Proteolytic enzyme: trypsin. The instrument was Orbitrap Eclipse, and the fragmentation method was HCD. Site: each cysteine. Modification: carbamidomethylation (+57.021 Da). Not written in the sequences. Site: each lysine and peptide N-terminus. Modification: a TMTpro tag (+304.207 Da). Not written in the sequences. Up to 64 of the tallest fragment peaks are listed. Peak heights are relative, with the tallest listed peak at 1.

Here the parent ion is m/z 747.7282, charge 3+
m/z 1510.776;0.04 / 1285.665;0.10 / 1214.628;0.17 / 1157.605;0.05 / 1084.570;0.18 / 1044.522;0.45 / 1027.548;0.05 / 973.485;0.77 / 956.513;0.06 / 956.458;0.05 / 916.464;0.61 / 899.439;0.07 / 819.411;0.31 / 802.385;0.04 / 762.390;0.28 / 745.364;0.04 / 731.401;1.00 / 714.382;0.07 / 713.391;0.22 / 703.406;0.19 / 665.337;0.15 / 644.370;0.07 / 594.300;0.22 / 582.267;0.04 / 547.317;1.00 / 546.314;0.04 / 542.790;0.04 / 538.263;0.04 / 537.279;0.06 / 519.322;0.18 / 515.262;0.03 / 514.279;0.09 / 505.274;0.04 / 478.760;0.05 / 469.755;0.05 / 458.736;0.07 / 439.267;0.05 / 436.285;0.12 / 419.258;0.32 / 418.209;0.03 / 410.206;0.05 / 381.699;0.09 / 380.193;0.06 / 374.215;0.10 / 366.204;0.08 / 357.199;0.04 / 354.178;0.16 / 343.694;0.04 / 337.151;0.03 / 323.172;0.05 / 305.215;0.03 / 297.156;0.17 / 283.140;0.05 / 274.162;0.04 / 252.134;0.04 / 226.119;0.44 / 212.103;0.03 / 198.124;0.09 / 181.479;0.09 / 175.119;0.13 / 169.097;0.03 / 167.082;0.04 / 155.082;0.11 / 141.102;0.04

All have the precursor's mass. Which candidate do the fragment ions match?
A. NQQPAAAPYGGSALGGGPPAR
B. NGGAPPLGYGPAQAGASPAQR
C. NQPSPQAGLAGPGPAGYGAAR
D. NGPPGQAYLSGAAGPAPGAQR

Candidate C. A count of matched b and y ions gives 3 for A, 5 for B, 24 for C and 3 for D.

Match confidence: 99%
Peak annotations: 141.102 = internal-PA-28, 155.082 = internal-GP, 169.097 = internal-PA, 175.119 = y1, 198.124 = internal-QP-28, 212.103 = internal-GPG, 226.119 = internal-QP, 252.134 = internal-PGP, 283.140 = internal-AGPG, 297.156 = internal-PQA, 305.215 = tag ion, 323.172 = internal-PGPA, 354.178 = internal-PQAG, 374.215 = y4, 380.193 = internal-PGPAG, 381.699 = y8^2, 410.206 = y9^2, 419.258 = b1, 458.736 = y10^2, 519.322 = a2, 537.279 = y5, 538.263 = internal-PSPQAG, 547.317 = b2, 594.300 = y6, 644.370 = b3, 665.337 = y7, 703.406 = a4, 713.391 = b4-18, 731.401 = b4, 745.364 = y8-17, 762.390 = y8, 802.385 = y9-17, 819.411 = y9, 899.439 = y10-17, 916.464 = y10, 956.458 = y11-17, 956.513 = b6, 973.485 = y11, 1027.548 = b7, 1044.522 = y12, 1084.570 = b8, 1157.605 = y13, 1214.628 = y14, 1285.665 = y15, 1510.776 = y17